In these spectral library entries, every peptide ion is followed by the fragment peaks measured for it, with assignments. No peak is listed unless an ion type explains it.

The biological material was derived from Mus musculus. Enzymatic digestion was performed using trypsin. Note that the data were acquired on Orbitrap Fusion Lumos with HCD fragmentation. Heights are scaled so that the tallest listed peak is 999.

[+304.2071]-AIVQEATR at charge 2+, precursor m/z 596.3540
| 102.055 | 84 | imm E
| 112.087 | 112 | imm R-NH3
| 158.092 | 145 | y_1-NH3
| 175.119 | 999 | y_1
| 259.140 | 303 | y_2-NH3
| 305.214 | 277 | cleaved tag
| 330.178 | 149 | y_3-NH3
| 347.204 | 458 | y_3
| 376.252 | 388 | b_1
| 476.243 | 139 | y_4
| 489.337 | 553 | b_2
| 587.280 | 165 | y_5-NH3
| 588.406 | 437 | b_3
| 604.305 | 165 | y_5
| 716.463 | 132 | b_4
| 816.464 | 231 | y_7
| 845.503 | 303 | b_5
Probability correct: 99%

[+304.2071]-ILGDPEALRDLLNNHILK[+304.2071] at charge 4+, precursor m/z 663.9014
| 110.071 | 574 | imm H
| 305.215 | 89 | cleaved tag
| 390.305 | 32 | a_1
| 407.778 | 47 | y_4++
| 418.299 | 137 | b_1
| 451.321 | 364 | y_1
| 531.383 | 53 | b_2
| 564.405 | 999 | y_2
| 650.721 | 157 | y_14+++
| 659.370 | 61 | b_15+++
| 677.490 | 259 | y_3
| 692.893 | 55 | b_10++
| 703.433 | 654 | b_4
| 749.435 | 62 | b_11++
| 805.979 | 106 | b_12++
| 862.999 | 191 | b_13++
| 920.021 | 660 | b_14++
| 975.576 | 65 | y_14++
| 980.035 | 41 | b_15-NH3++
| 988.552 | 59 | b_15++
Probability correct: 99%

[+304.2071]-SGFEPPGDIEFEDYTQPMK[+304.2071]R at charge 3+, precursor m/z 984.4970
| 120.081 | 74 | imm F
| 175.119 | 146 | y_1
| 270.108 | 112 | internal PGD
| 305.214 | 85 | cleaved tag
| 367.161 | 352 | internal PPGD
| 392.247 | 167 | b_1
| 418.261 | 53 | y_4++
| 449.267 | 124 | b_2
| 480.245 | 68 | internal PPGDI
| 568.341 | 131 | a_3
| 596.338 | 338 | b_3
| 609.286 | 104 | internal PPGDIE
| 614.346 | 161 | y_7++
| 697.386 | 167 | a_4
| 725.379 | 999 | b_4
| 738.462 | 34 | y_3
| 809.914 | 69 | y_10++
| 818.487 | 92 | y_4-NH3
| 822.432 | 73 | b_5
| 835.514 | 261 | y_4
| 930.980 | 36 | y_12++
| 946.553 | 36 | y_5-NH3
| 963.567 | 70 | y_5
| 978.828 | 44 | parent-NH3+++
| 1016.998 | 35 | y_14++
| 1064.617 | 71 | y_6
| 1065.522 | 44 | y_15++
| 1066.029 | 100 | y_15++ M+1
| 1091.535 | 161 | b_8
| 1114.054 | 246 | y_16++
| 1114.557 | 550 | y_16++ M+1
| 1227.688 | 169 | y_7
| 1342.711 | 68 | y_8
| 1343.710 | 68 | y_8 M+1
| 1618.828 | 54 | y_10
Probability correct: 99%